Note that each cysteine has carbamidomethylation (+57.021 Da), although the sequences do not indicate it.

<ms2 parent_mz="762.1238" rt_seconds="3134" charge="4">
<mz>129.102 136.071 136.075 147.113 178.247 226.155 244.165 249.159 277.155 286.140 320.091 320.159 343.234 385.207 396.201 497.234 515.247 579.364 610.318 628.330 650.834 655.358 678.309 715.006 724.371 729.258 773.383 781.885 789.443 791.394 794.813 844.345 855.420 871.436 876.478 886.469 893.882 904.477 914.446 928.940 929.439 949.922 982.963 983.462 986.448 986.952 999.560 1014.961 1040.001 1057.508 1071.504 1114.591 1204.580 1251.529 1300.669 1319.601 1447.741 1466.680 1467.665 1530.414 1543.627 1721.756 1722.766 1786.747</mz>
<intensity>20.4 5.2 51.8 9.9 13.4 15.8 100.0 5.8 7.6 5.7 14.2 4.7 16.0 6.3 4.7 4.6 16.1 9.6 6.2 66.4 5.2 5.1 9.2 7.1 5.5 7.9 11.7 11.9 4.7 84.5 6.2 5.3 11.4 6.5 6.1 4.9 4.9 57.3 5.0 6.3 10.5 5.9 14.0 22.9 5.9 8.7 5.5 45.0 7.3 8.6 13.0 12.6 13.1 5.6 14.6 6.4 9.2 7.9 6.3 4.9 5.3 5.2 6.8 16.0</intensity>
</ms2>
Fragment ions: 147.113 y1 +K, 244.165 y2 +P, 343.234 y3 +V, 579.364 y5 +HV, 999.560 y8 +EYK, 1114.591 y9 +D, 1300.669 y10 +W, 650.834 y10(2+), 1447.741 y11 +F, 724.371 y11(2+), 781.885 y12(2+) +D, 855.420 y13(2+) +F, 928.940 y14(2+) +M[+15.9949], 986.448 y15(2+) +D, 1014.961 y16(2+) +G, 1071.504 y17(2+) +L, 515.247 b5, 628.330 b6 +I, 791.394 b7 +Y, 396.201 b7(2+), 904.477 b8 +L, 129.102 y1-18, 226.155 y2-18, 982.963 y16-64(2+), 497.234 b5-18, 610.318 b6-18, 773.383 b7-18, 886.469 b8-18, 1466.680 b13-17, 876.478 a8, 249.159 int(IY-28), 277.155 int(IY), 286.140 int(LGD), 320.091 int(GDM[+15.9949]), 385.207 int(AEAI), 136.075 imm. Y, 929.439 y14(2+) M+1, 983.462 y16-64(2+) M+1, 986.952 y15(2+) M+1
ID: DKAEAIYLLGDM[+15.9949]FDFWDEYKHVVPK, 99%
Chemical formula: C143H205N31O41S; Error: +1.0 ppm; Explained intensity: 81%; Bond coverage: 17 of 24; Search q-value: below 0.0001; Order not shown by the fragments: D1-A5, E18-K20, H21-V22

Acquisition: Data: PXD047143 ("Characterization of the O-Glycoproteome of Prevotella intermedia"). Species: Prevotella intermedia ATCC 25611 = DSM 20706. The digest was prepared with trypsin. Note that the instrument was Orbitrap Fusion Lumos.